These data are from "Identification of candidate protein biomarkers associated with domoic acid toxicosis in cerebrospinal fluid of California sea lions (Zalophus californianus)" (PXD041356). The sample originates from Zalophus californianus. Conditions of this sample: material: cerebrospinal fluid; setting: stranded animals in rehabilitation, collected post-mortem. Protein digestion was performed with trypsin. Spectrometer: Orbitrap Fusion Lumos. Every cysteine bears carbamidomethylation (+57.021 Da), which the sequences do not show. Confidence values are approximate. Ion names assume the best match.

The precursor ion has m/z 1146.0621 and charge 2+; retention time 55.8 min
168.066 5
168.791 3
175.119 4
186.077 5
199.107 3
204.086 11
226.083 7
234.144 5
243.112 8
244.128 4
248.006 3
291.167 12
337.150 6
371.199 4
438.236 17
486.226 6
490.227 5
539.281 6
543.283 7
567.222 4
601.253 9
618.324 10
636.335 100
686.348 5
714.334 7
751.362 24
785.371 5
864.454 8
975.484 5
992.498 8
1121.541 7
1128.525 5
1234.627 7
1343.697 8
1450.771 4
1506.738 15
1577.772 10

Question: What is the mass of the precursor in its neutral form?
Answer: (m/z − 1.00728) × 2 = 2290.110 Da.

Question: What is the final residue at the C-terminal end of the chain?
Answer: It is lysine (K).

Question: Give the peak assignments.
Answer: 199.11 is PT internal | 226.08 is b(2)-NH3 | 234.14 is y(2) | 243.11 is b(2) | 244.13 is KD internal | 291.17 is y(3) | 371.20 is b(3) | 438.24 is y(4) | 486.23 is b(4) | 490.23 is PTFGS internal | 539.28 is y(5) | 601.25 is b(5) | 618.32 is y(6)-H2O | 636.34 is y(6) | 686.35 is a(6) | 714.33 is b(6) | 751.36 is y(7) | 785.37 is b(7) | 864.45 is y(8) | 975.48 is y(9)-NH3 | 992.50 is y(9) | 1121.54 is y(10) | 1234.63 is y(11) | 1506.74 is y(14) | 1577.77 is y(15)

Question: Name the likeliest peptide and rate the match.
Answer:
#1 NQKDDLAGTNLEQIDPTFGSK (0.99)